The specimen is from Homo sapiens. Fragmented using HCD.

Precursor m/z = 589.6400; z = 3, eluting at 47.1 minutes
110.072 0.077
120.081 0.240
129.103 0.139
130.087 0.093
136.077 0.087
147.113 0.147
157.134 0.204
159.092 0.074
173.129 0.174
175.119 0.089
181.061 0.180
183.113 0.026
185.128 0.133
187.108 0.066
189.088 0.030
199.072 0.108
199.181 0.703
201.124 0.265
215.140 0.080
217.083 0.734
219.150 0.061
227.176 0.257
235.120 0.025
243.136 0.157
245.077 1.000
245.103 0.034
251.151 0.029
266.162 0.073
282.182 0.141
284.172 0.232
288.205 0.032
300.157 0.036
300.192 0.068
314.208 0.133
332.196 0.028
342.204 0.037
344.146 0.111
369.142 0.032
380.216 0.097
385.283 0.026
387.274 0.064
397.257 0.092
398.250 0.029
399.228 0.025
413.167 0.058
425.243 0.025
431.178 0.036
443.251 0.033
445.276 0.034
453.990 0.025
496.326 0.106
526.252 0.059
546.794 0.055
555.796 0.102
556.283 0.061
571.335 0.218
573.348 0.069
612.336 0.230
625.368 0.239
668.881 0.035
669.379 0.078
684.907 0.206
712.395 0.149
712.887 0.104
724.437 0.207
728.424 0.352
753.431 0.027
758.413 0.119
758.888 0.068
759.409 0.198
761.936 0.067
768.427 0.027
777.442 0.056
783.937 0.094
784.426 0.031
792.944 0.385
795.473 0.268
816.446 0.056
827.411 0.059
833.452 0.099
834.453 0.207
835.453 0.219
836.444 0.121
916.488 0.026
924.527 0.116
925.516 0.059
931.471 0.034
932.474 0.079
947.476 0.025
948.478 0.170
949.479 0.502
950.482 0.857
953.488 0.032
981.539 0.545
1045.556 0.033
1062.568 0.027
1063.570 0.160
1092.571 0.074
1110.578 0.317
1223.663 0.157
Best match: DEVSLLEGEAVEVIHK
Probability correct: 90%
Other candidates: none
Chemical formula: C77H127N19O28 | Monoisotopic mass: 1765.9098 Da | Share of listed intensity explained: 41%
Identified fragments: b(2) at 245.077; a(2) at 217.083; y(9) at 981.539; y(10) at 1110.578; y(7) at 795.473; y(5) at 625.368; y(2) at 284.172; y(11)^2 at 612.336; y(6) at 724.437; y(11) at 1223.663; y(13)^2 at 712.395; y(1) at 147.113; internal VSL-H2O at 282.182; y(1)-H2O at 129.103; internal SLL at 314.208; b(3) at 344.146; y(4) at 496.326; y(10)^2 at 555.796; y(1)-NH3 at 130.087; y(3) at 397.257; imm(H) at 110.072; y(10)-H2O at 1092.571; y(2)-H2O at 266.162; internal VSL at 300.192; y(14)^2 at 761.936; b(5)-H2O at 526.252; b(4)-H2O at 413.167; y(10)-H2O^2 at 546.794; internal EVI at 342.204; b(4) at 431.178; internal LEG at 300.157; y(12)^2 at 668.881; internal SLLE at 443.251; internal AVEV at 399.228